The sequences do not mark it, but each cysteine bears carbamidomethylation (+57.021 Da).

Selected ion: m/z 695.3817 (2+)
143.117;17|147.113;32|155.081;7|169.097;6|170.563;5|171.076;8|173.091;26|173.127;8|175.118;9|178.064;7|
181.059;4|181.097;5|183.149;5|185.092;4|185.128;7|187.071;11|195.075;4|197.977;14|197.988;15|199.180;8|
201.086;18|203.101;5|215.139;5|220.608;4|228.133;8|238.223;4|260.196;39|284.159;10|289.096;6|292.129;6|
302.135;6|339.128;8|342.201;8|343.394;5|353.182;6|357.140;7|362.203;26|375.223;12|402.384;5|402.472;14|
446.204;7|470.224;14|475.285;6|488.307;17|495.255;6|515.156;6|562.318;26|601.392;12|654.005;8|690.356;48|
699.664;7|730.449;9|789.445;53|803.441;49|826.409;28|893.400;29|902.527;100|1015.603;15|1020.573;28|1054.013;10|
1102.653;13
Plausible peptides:
- ADTSLLNLSLSQK	0.99
PTMs: none; Molecular formula: C59H104N16O22; Calculated monoisotopic mass: 1388.7511 Da; Mass error: -1.6 ppm; Intensity explained: 34%; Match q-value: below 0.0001; Neutral mass: 1388.749 Da; Residues the ladder does not order: A1-D2, N7-L8, S11-Q12
Annotation:
mz,ion
902.527,y8
789.445,y7
147.113,y1
362.203,y3
562.318,y5
1015.603,y9
470.224,b5-H2O
1102.653,y10
187.071,b2
357.140,b4-H2O
475.285,y4
Further peaks fit a co-eluting peptide: HELPVNLVGASAAPAYNYAK/3 at m/z 695.69, with y4 495.255, b6 690.356, b7 803.441, y7 826.409

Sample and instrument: This sample is of Schistosoma mansoni origin. Recorded for this sample: material: esophageal fragment of adult worm; time: adult, 45 days after mouse infection. The proteins underwent trypsin digestion. The spectra were recorded on Q Exactive HF.